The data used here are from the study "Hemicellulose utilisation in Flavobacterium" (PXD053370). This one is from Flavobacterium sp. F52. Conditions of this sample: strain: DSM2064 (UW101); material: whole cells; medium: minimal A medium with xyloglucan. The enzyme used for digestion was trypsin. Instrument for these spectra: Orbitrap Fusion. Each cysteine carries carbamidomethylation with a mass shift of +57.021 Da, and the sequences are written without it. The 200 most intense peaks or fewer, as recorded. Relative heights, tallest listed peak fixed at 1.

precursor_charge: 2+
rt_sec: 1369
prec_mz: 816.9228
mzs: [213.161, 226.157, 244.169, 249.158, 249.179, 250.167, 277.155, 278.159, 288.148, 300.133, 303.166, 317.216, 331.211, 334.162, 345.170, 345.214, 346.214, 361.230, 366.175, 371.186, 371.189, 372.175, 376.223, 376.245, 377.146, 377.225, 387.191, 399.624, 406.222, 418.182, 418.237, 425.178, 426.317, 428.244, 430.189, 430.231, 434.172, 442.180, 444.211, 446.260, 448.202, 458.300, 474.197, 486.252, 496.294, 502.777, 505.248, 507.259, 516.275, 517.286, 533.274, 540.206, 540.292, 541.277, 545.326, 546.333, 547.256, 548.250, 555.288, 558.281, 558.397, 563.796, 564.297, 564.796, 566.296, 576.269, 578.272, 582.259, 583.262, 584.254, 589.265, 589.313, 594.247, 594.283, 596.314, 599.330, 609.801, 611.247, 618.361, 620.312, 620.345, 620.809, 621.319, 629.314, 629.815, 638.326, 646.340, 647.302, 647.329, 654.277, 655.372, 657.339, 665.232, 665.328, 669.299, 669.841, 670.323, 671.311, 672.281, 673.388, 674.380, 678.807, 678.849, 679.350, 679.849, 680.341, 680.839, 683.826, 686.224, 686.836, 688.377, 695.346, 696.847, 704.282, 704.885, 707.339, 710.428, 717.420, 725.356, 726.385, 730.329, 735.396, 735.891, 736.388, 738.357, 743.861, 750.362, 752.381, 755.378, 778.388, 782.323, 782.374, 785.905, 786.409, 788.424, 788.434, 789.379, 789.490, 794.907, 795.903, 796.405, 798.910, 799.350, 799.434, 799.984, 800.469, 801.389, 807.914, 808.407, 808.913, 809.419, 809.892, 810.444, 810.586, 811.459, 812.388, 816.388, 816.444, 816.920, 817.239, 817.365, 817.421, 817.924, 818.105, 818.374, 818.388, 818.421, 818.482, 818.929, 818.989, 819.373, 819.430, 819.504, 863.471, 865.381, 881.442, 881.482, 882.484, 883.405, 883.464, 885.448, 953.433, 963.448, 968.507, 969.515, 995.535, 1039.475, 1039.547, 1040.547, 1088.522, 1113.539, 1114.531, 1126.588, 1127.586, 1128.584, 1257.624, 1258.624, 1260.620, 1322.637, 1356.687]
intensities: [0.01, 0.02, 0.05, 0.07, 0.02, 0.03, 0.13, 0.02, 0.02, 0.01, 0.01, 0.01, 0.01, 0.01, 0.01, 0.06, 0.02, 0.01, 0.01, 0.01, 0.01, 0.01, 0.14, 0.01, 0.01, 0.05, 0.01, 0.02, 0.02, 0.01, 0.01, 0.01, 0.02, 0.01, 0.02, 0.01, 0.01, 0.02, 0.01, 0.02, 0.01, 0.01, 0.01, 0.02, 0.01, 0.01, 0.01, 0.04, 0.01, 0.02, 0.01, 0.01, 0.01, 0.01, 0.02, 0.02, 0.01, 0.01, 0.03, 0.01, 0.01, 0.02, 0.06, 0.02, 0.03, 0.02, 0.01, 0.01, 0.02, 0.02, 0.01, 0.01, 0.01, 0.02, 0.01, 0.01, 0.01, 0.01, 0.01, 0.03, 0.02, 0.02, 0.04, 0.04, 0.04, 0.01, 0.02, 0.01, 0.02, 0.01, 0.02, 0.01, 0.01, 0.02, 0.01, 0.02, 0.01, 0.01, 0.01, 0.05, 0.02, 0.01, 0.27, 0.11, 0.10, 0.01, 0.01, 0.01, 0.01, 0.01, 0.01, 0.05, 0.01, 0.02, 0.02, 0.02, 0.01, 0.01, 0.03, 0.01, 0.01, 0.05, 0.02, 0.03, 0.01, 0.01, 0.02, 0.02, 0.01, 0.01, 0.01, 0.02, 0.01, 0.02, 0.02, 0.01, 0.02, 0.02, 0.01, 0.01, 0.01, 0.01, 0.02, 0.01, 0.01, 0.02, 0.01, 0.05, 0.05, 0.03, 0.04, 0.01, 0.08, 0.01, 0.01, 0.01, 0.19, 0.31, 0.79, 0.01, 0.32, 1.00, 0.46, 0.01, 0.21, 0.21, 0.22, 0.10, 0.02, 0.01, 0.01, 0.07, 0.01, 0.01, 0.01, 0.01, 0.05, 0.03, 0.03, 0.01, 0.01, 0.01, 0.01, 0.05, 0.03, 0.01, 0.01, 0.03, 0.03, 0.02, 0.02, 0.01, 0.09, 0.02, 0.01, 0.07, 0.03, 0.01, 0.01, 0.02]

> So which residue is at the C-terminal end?
K (lysine).

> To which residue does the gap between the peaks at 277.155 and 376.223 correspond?
The observed gap, 99.068, agrees with the residue mass of valine (V), 99.068.

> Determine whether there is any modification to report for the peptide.
None to report.

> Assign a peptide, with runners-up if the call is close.
YIVMSASAHQSLTPK 99%

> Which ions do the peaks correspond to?
m/z 244.17: y2
m/z 345.21: y3
m/z 458.30: y4
m/z 545.33: y5
m/z 673.39: y6
m/z 810.44: y7
m/z 881.48: y8
m/z 968.51: y9
m/z 1039.55: y10
m/z 1126.59: y11
m/z 563.80: y11++
m/z 1257.62: y12
m/z 629.31: y12++
m/z 1356.69: y13
m/z 678.85: y13++
m/z 735.40: y14++
m/z 277.16: b2
m/z 376.22: b3
m/z 507.26: b4
m/z 665.33: b6
m/z 1088.52: b10
m/z 695.35: b13++
m/z 743.86: b14++
m/z 226.16: y2-H2O
m/z 655.37: y6-H2O
m/z 863.47: y8-H2O
m/z 555.29: y11-NH3++
m/z 620.31: y12-H2O++
m/z 669.84: y13-H2O++
m/z 726.39: y14-H2O++
m/z 647.33: b6-H2O
m/z 686.84: b13-NH3++
m/z 249.16: a2
m/z 807.91: prec-H2O++
m/z 816.92: prec++
m/z 213.16: IV internal
m/z 377.15: MSAS internal
m/z 430.23: QSLT internal
m/z 278.16: b2 iso1
m/z 346.21: y3 iso1
m/z 377.23: b3 iso1
m/z 620.81: y12-H2O++ iso1
m/z 629.82: y12++ iso1
m/z 679.35: y13++ iso1
m/z 679.85: y13++ iso2
m/z 817.42: prec++ iso1
m/z 817.92: prec++ iso2
m/z 882.48: y8 iso1
m/z 969.52: y9 iso1
m/z 1040.55: y10 iso1
m/z 1127.59: y11 iso1
m/z 1128.58: y11 iso2
m/z 1258.62: y12 iso1

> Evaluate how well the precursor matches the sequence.
m/z calculated: 816.9243. Resulting error: -1.9 ppm.

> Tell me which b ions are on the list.
b2, b3, b4, b6, b10, b13 and b14.

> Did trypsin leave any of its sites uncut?
It has none.

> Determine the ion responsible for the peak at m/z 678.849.
m/z 678.849 is identified as y13++, representing the last 13 residues (VMSASAHQSLTPK), charge 2+.